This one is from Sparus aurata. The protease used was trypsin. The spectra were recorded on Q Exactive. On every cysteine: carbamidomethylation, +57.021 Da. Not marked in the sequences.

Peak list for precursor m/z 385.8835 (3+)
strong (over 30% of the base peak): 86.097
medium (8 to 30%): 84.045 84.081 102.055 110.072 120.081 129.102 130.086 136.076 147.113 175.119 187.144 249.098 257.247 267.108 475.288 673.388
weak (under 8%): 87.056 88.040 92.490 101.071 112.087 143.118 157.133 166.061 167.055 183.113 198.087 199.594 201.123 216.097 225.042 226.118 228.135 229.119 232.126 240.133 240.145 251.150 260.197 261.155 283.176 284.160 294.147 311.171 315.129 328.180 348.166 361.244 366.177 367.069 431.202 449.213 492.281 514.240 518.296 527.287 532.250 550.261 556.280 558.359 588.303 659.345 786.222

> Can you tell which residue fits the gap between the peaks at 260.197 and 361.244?
A gap of 101.047 fits threonine (T), residue mass 101.048.

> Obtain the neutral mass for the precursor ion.
Computed: 1154.629 Da. Method: (m/z − 1.00728) × 3.

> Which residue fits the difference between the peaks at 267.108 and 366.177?
The separation is 99.069, consistent with valine (V) at residue mass 99.068.

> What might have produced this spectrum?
{"EHVTTINTLK": "very high, 99%"}

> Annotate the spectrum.
mz,ion
147.113,y1
260.197,y2
361.244,y3
475.288,y4
267.108,b2
366.177,b3
129.102,y1-H2O
130.086,y1-NH3
249.098,b2-H2O
348.166,b3-H2O
449.213,b4-H2O
550.261,b5-H2O
102.055,a1
183.113,internal-VT-H2O
198.087,internal-NT-H2O
201.123,internal-VT
216.097,internal-NT
228.135,internal-IN
84.045,Imm-E-H2O
84.081,Imm-K-NH3
86.097,Imm-L/I
87.056,Imm-N
110.072,Imm-H

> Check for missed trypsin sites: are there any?
No site was missed.

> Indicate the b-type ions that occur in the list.
b2 and b3.

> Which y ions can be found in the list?
y1, y2, y3 and y4.

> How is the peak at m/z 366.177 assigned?
m/z 366.177 corresponds to b3, i.e. the first 3 residues (EHV), charge 1+.